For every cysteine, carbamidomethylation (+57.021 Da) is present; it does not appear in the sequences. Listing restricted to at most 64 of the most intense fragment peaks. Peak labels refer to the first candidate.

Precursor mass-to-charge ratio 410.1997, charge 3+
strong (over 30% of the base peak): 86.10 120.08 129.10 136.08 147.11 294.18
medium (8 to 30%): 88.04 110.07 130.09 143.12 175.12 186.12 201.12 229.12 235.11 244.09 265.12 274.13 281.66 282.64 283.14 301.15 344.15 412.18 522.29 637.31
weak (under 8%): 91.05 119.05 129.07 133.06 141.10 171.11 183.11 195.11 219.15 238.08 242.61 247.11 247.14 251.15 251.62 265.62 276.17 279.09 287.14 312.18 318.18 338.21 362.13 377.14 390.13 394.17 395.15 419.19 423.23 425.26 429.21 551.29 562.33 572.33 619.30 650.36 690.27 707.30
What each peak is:
m/z 147.11: y(1) +K
m/z 294.18: y(2) +F
m/z 522.29: y(4) +LD
m/z 637.31: y(5) +D
m/z 186.12: b(2) +GK
m/z 301.15: b(3) +D
m/z 429.21: b(4) +Q
m/z 707.30: b(6) +YD
m/z 129.10: y(1)-H2O
m/z 130.09: y(1)-NH3
m/z 276.17: y(2)-H2O
m/z 619.30: y(5)-H2O
m/z 283.14: b(3)-H2O
m/z 412.18: b(4)-NH3
m/z 690.27: b(6)-NH3
m/z 201.12: DL-CO internal
m/z 229.12: DL internal
m/z 244.09: DQ internal
m/z 279.09: YD internal
m/z 344.15: DLD internal
m/z 86.10: Imm-L/I
m/z 88.04: Imm-D
m/z 120.08: Imm-F
m/z 136.08: Imm-Y
Candidate sequences:
#1 GKDQYDLDFK (prob. 0.99)
Modifications: none; Formula: C55H81N13O19; Precursor mass error: +0.1 ppm; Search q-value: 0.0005; Measured neutral mass: 1227.577 Da; Residues whose order the peaks leave open: G1-K2, L7-D8

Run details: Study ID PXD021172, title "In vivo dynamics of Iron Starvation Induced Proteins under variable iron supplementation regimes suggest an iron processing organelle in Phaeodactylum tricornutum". Derived from Phaeodactylum tricornutum. The digest was prepared with trypsin. Acquisition instrument: Q Exactive Plus.